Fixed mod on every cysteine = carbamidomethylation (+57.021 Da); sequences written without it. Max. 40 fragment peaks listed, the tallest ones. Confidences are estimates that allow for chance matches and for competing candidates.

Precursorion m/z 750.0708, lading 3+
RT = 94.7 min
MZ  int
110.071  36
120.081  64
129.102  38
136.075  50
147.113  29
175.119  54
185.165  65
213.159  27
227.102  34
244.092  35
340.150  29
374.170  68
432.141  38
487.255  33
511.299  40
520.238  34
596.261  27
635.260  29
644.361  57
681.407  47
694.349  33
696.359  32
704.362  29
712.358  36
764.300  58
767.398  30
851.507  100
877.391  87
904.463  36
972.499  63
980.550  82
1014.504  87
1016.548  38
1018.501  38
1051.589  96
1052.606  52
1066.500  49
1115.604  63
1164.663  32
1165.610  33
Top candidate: QDLGQAVTAAEIAEGLGLHNIK
Reliability: 90%
Lower-ranked matches: none
Theoretical neutral mass: 2247.1859 Da; Explained intensity: 37%; Backbone bonds with an ion: 9 of 21; Neutral mass: 2247.191 Da; Order not shown by the fragments: Q1-D2, L3-V7, T8-E11, G15-L16, G17-L18, H19-I21
Assigned peaks:
imm. H	110.071
y1-H2O	129.102
y1	147.113
b2	244.092
b3-NH3	340.150
y4	511.299
b6-NH3	596.261
y6	681.407
b7-H2O	694.349
b7	712.358
y8	851.507
y9	980.550
y10	1051.589
b11-H2O	1066.500
y11	1164.663
Probable co-eluting peptide: QENLNLDDIDSLLEDESER, charge 3, m/z 749.68; its peaks: y1 175.119, y4 520.238, y5 635.260, y6 764.300, y7 877.391

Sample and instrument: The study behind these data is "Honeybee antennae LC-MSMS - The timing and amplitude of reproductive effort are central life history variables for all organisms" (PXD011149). The sample analysed here came from Apis mellifera. The proteins underwent trypsin digestion. Instrument = Q Exactive.